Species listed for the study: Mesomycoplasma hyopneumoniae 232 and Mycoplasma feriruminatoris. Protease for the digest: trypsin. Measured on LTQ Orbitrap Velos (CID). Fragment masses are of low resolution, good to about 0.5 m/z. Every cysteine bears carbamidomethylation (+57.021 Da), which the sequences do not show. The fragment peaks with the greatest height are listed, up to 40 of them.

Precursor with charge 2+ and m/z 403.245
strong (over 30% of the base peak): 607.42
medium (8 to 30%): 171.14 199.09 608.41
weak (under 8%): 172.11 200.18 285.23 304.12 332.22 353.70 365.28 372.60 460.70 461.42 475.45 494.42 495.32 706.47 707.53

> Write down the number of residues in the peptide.
Residue count: 7.

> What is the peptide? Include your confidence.
VVLEFAK
Assignment confidence: confident

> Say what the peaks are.
607.42 -> y5, 608.41 -> y5 iso1, 171.14 -> a2, 199.09 -> b2, 494.42 -> y4, 706.47 -> y6, 365.28 -> y3, 495.32 -> y4 iso1, 707.53 -> y6 iso1

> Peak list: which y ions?
y3, y4, y5 and y6.

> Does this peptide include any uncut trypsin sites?
No.